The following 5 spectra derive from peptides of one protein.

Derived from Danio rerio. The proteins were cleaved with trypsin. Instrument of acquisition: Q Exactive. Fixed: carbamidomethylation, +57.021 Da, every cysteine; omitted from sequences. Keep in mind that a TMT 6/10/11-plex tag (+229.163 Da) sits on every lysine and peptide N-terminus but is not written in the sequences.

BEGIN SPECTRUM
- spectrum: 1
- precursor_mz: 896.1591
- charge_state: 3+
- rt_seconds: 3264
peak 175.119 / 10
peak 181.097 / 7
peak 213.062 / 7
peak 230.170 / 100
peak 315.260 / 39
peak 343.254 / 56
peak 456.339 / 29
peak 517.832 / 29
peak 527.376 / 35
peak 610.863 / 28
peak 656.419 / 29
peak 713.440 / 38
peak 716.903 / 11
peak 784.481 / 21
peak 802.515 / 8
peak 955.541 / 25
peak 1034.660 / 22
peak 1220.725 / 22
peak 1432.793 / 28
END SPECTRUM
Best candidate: IIAEGANGPTTPDADKIFIER
How sure: 99%
Annotation: {"y(1)+ +R": 175.119, "y(6)+": 1034.660, "y(6)++": 517.832, "y(8)+ +AD": 1220.725, "y(8)++": 610.863, "y(10)+ +PD": 1432.793, "y(10)++": 716.903, "b(1)+ +I": 343.254, "b(2)+ +I": 456.339, "b(3)+ +A": 527.376, "b(4)+ +E": 656.419, "b(5)+ +G": 713.440, "b(6)+ +A": 784.481, "b(8)+ +NG": 955.541, "a(1)+": 315.260, "tag ion": 230.170}

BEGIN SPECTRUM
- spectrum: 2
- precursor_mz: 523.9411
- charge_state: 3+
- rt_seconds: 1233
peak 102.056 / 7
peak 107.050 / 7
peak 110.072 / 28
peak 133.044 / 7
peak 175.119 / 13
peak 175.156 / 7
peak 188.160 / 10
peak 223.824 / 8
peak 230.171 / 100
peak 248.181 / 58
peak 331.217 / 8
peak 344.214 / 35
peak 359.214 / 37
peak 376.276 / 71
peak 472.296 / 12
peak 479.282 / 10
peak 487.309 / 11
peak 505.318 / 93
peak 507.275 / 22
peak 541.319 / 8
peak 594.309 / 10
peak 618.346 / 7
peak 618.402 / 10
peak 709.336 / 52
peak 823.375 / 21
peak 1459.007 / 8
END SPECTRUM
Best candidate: NYSDNELEK
How sure: 99%
Annotation: {"y(1)+ +K": 376.276, "y(2)+ +E": 505.318, "y(3)+ +L": 618.402, "b(1)+ +N": 344.214, "b(2)+ +Y": 507.275, "b(3)+ +S": 594.309, "b(4)+ +D": 709.336, "b(5)+ +N": 823.375, "y(2)-H2O+": 487.309, "a(2)+": 479.282, "imm(E)": 102.056, "tag ion": 230.171}

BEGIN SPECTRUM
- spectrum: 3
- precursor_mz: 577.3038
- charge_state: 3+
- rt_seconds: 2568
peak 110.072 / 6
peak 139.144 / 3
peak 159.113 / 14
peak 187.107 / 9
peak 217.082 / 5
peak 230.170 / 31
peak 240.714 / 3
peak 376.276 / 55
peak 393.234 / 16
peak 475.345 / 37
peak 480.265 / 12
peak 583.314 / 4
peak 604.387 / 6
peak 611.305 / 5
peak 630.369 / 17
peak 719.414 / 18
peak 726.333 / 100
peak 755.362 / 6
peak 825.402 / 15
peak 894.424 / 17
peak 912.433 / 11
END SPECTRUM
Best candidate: YSMDVSVDEVK
How sure: 99%
Annotation: {"y(1)+ +K": 376.276, "y(2)+ +V": 475.345, "y(3)+ +E": 604.387, "y(4)+ +D": 719.414, "b(1)+ +Y": 393.234, "b(2)+ +S": 480.265, "b(3)+ +M": 611.305, "b(4)+ +D": 726.333, "b(5)+ +V": 825.402, "b(6)+ +S": 912.433, "b(6)-H2O+": 894.424, "a(3)+": 583.314, "internal VS-CO": 159.113, "internal VS": 187.107, "tag ion": 230.170}

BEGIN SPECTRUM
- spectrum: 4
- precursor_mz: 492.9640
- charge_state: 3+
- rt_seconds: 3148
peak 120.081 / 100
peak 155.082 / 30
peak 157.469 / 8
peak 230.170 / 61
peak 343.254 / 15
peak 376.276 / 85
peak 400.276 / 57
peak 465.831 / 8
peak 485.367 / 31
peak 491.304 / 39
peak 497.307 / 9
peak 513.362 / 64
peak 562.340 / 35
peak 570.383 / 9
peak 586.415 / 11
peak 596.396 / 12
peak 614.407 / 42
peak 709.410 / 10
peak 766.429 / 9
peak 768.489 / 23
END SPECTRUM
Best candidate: LGLTPGFADK
How sure: 99%
Annotation: {"y(1)+ +K": 376.276, "y(2)+ +D": 491.304, "y(3)+ +A": 562.340, "y(4)+ +F": 709.410, "y(5)+ +G": 766.429, "b(1)+ +L": 343.254, "b(2)+ +G": 400.276, "b(3)+ +L": 513.362, "b(4)+ +T": 614.407, "b(6)+ +PG": 768.489, "b(4)-H2O+": 596.396, "a(3)+": 485.367, "a(4)+": 586.415, "internal PG": 155.082, "imm(F)": 120.081, "tag ion": 230.170}

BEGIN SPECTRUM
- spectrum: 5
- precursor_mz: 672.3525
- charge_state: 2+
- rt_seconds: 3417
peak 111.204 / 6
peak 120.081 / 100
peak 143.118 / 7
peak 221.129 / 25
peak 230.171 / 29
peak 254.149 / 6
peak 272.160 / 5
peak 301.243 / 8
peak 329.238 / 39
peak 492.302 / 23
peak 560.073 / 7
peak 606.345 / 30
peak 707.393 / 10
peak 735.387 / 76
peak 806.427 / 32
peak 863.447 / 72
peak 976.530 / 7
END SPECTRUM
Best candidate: VYNEAGLTFT
How sure: 99%
Annotation: {"b(1)+ +V": 329.238, "b(2)+ +Y": 492.302, "b(3)+ +N": 606.345, "b(4)+ +E": 735.387, "b(5)+ +A": 806.427, "b(6)+ +G": 863.447, "b(7)+ +L": 976.530, "a(1)+": 301.243, "a(4)+": 707.393, "internal GLT-H2O": 254.149, "internal GLT": 272.160, "imm(F)": 120.081, "tag ion": 230.171}

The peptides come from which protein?
glutamate dehydrogenase [NAD(P)(+)] (glud1b, Q6P3L9).

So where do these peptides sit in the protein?
YSMDVSVDEVK (136-146), NYSDNELEK (176-184), LGLTPGFADK (277-286), IIAEGANGPTTPDADKIFIER (384-404), VYNEAGLTFT (533-542).

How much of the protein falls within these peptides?
61 out of 542 residues (11%).